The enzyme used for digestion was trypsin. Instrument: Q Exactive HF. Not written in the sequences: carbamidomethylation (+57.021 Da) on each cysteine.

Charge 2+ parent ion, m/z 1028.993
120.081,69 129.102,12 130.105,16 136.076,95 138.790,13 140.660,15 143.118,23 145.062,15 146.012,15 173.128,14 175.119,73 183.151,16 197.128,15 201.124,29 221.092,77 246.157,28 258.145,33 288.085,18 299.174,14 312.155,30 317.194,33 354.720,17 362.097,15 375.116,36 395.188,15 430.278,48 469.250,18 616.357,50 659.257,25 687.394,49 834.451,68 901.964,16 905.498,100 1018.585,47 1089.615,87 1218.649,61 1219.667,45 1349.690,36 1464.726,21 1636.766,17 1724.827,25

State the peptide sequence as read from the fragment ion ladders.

Neutral precursor mass: 2055.971 Da, from m/z 1028.993 at charge 2+.

y ions, from the C-terminus, starting at water plus a proton (19.018):
y1 175.119: +156.101 = R
y2 246.157: +71.038 = A
y3 317.194: +71.037 = A
y4 430.278: +113.084 = L/I
y5 616.357: +186.079 = W
y6 687.394: +71.037 = A
y7 834.451: +147.057 = F
y8 905.498: +71.047 = A
y9 1018.585: +113.087 = L/I
y10 1089.615: +71.030 = A
y11 1218.649: +129.034 = E
y12 1349.690: +131.041 = M
y13 1464.726: +115.036 = D
y15 1636.766: +172.040 = a gap that could be D + G
Mass difference, last y ion to MH+: 420.21 = a gap of unknown composition

These steps get as far as <gap 420.21><gap 172.040>DMEALAFAWLAAR, leaving the gaps open. Mass does not tell L from I, so L stands for either.

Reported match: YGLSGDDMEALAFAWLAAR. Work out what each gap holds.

Gap 420.21 -> YGLS (420.201)
Gap 172.040 -> GD (172.048)
The whole peptide comes to 2055.972 Da, against 2055.971 measured.

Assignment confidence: confident, 99%
Peak annotations:
120.08 imm. F
136.08 imm. Y
145.06 int(SG)
173.13 int(LS-28)
175.12 y(1)
201.12 int(LS)
221.09 b(2)
246.16 y(2)
258.15 int(GLS)
288.09 int(GDD)
317.19 y(3)
375.12 int(SGDD)
430.28 y(4)
616.36 y(5)
687.39 y(6)
834.45 y(7)
905.50 y(8)
1018.59 y(9)
1089.62 y(10)
1218.65 y(11)
1349.69 y(12)
1464.73 y(13)
1636.77 y(15)